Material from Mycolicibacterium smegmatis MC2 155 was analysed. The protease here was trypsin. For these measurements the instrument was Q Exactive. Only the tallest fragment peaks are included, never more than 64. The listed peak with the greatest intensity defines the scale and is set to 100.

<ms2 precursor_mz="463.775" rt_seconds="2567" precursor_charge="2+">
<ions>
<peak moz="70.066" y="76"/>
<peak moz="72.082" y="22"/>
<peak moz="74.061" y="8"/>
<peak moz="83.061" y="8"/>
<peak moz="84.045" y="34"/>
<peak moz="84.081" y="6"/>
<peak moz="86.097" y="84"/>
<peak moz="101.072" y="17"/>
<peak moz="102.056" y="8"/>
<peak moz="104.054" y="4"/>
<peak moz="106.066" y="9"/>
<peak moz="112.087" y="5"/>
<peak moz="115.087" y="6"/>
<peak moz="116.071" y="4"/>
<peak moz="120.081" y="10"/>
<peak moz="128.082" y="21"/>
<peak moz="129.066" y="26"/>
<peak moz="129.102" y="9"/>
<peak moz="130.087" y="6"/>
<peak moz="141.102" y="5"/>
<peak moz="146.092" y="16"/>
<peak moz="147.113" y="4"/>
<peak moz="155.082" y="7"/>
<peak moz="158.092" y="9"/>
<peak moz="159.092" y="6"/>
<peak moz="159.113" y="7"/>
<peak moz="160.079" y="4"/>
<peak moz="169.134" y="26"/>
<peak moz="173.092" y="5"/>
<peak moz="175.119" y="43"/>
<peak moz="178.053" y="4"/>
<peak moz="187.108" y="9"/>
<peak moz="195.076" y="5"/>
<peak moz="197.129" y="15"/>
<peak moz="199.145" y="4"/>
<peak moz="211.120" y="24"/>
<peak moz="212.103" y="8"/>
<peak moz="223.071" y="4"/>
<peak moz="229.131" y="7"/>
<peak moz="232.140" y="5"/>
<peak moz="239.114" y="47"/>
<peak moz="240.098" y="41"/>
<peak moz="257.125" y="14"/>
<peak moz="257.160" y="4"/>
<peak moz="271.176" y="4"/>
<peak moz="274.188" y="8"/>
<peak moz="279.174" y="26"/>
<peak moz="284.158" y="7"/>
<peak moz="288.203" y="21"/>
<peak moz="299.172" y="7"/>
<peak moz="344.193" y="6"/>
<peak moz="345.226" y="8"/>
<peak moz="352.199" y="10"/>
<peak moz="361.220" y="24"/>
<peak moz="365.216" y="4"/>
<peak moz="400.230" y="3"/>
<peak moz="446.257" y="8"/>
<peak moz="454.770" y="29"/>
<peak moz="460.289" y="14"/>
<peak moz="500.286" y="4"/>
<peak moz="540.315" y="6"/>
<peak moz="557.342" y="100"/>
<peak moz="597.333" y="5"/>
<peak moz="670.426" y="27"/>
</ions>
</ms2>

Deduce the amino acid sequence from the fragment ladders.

A neutral mass of 925.535 Da follows from the precursor at m/z 463.775 with charge 2+.

y series, C-terminal end first, starting from the mass of water plus a proton (19.018):
y1 175.119: +156.101 = R
y2 274.188: +99.069 = V
y3 361.220: +87.032 = S
y4 460.289: +99.069 = V
y5 557.342: +97.053 = P
y6 670.426: +113.084 = L/I
MH+ - last y ion: 256.12 = possibly Q + Q

These steps get as far as [256.12 Da]LPVSVR, leaving the gaps open. Any L could be I.

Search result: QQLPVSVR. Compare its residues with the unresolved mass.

256.12 = QQ (calculated 256.117)
Peptide mass: 925.535 Da (calculated).

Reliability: almost certain
Ions assigned: 70.066 (immonium P); 72.082 (immonium V); 84.045 (immonium Q-NH3); 86.097 (immonium L/I); 101.072 (a1); 112.087 (immonium R-NH3); 158.092 (y1-NH3); 159.113 (int VS-CO); 169.134 (int PV-CO); 175.119 (y1); 187.108 (int VS); 197.129 (int PV); 229.131 (a2); 239.114 (b2-H2O); 240.098 (b2-NH3); 257.125 (b2); 257.160 (y2-NH3); 274.188 (y2); 279.174 (y5++); 344.193 (y3-NH3); 352.199 (b3-H2O); 361.220 (y3); 454.770 (precursor-H2O++); 460.289 (y4); 540.315 (y5-NH3); 557.342 (y5); 670.426 (y6)